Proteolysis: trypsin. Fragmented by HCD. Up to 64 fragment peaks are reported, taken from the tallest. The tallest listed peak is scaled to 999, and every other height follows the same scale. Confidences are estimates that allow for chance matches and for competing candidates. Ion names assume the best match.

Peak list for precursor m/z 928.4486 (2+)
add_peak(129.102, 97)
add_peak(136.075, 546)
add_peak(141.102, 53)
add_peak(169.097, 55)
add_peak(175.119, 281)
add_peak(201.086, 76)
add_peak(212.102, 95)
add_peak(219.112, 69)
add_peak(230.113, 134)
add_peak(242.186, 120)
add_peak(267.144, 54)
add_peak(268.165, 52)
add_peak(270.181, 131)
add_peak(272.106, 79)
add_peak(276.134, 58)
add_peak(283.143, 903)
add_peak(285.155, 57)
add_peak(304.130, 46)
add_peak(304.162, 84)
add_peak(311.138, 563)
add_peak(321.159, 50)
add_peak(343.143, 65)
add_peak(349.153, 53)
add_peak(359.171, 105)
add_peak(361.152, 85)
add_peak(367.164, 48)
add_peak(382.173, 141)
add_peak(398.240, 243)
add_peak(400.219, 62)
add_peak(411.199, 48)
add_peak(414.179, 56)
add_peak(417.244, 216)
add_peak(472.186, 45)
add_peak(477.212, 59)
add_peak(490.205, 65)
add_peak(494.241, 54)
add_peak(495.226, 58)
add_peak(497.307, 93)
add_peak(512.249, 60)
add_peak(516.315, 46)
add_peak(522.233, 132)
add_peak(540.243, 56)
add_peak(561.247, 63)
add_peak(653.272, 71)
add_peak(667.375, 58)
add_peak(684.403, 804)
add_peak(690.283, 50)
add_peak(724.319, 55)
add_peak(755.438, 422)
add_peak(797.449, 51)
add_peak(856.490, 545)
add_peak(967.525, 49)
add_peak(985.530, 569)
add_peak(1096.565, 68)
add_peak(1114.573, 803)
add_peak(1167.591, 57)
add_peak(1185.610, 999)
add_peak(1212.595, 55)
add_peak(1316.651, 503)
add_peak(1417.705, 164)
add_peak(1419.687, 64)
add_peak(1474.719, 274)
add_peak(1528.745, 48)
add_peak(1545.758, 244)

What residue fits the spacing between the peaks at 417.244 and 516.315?
The residue mass of valine (V) is 99.068, which matches the gap of 99.071.

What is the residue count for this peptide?
The peptide is 17 residues long.

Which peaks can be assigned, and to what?
immonium Y 136.075, int. AP-CO 141.102, int. AP 169.097, y1 175.119, int. AE 201.086, int. AGT-H2O 212.102, int. FA 219.112, int. AGT 230.113, int. PAV 268.165, int. FAG 276.134, a2 283.143, int. TMA 304.130, y2 304.162, b2 311.138, int. AGTM 361.152, b3 382.173, y3-NH3 400.219, y3 417.244, a5 512.249, y4 516.315, b5-H2O 522.233, b5 540.243, b6-H2O 653.272, y6-NH3 667.375, y6 684.403, y7 755.438, y8 856.490, y9-H2O 967.525, y9 985.530, y10-H2O 1096.565, y10 1114.573, y11-H2O 1167.591, y11 1185.610, y12 1316.651, y13 1417.705, y14 1474.719, y15 1545.758

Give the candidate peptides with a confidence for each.
- YFAGTMAEETAPAVLER: 0.99